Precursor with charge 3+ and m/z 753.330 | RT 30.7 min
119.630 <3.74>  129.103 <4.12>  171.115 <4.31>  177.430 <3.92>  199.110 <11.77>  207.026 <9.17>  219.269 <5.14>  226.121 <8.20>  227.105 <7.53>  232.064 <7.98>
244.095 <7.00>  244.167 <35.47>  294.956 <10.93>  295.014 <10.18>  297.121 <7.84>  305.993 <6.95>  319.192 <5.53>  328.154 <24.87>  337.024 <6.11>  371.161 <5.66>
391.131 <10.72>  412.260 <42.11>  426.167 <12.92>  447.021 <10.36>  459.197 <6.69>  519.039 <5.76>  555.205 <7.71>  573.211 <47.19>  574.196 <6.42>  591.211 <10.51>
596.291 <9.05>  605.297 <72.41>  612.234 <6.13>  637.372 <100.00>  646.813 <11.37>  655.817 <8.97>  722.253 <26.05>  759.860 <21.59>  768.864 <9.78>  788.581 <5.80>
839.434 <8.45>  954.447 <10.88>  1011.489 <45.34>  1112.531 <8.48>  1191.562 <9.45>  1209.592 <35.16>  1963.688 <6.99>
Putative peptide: EANEM(ox)MPETPTGDSDPQPAPK [almost certain, 98%]
Formula: C92H144N24O38S2 | Intensity explained: 86% | Backbone bonds with an ion: 11 of 20 | Protein match: Sperm protein associated with the nucleus on the X chromosome A (SPANXA1, Q9NS26) | Taxon: Homo sapiens | Order taken from the database: E1-M5, P7-E8, S14-D15, P16-Q17, P18-A19, P20-K21
Fragment annotation:
  129.10 y1-H2O
  171.12 int(TP-CO)
  199.11 int(TP)
  226.12 int(PQ)
  227.11 int(PE)
  244.10 int(NE)
  244.17 y2
  297.12 b3-H2O
  319.19 y6++
  328.15 int(PET)
  371.16 int(PTGD)
  391.13 int(NEM(ox))
  412.26 y4
  426.17 b4-H2O
  459.20 int(MPET)
  573.21 b5-H2O
  574.20 b5-NH3
  591.21 b5
  596.29 y12-H2O++
  605.30 y12++
  637.37 y6
  646.81 y13-H2O++
  655.82 y13++
  722.25 b6
  759.86 y15-H2O++
  768.86 y15++
  839.43 y8
  954.45 y9
  1011.49 y10
  1112.53 y11
  1191.56 y12-H2O
  1209.59 y12

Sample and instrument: In terms of species, the sample is from Homo sapiens. Spectra were acquired by HCD fragmentation.